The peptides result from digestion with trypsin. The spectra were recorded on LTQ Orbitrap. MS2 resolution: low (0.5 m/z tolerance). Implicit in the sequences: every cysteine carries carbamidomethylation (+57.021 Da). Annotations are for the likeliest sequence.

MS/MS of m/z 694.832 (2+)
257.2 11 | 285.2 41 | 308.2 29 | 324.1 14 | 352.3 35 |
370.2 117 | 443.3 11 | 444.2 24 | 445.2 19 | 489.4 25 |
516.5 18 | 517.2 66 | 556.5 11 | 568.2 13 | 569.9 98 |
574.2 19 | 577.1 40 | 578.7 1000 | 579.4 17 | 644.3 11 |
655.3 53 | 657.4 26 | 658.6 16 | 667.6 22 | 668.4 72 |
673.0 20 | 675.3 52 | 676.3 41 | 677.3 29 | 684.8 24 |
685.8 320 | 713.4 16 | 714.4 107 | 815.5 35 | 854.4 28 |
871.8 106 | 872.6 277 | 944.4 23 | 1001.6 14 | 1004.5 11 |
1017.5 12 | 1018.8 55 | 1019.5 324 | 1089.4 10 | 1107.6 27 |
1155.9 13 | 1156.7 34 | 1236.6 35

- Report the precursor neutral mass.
  1387.649 Da, obtained as 2 × (m/z − 1.00728).

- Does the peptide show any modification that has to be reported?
  The answer is yes: a heavy SILAC label on K12.

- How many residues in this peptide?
  12 residues in total.

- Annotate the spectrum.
  714.4 → y6
815.5 → y7
872.6 → y8
1019.5 → y9
1156.7 → y10
578.7 → y10++
370.2 → b3
517.2 → b4
675.3 → b6
944.4 → b9
1107.6 → b10
1236.6 → b11
569.9 → y10-H2O++
352.3 → b3-H2O
657.4 → b6-H2O
489.4 → a4
685.8 → parent-H2O++

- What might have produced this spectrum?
  #1 TMHFGTPTAYEK[+6.0201]: secure

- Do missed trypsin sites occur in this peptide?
  Zero missed sites.

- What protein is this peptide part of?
  Xaa-Pro aminopeptidase 1 (Xpnpep1, Q6P1B1), residues 430 to 441.

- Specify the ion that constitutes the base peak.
  m/z 578.7: y10++, the last 10 residues (HFGTPTAYEK), charge 2+.

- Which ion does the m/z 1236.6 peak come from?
  At m/z 1236.6: b11, corresponding to the first 11 residues (TMHFGTPTAYE), charge 1+.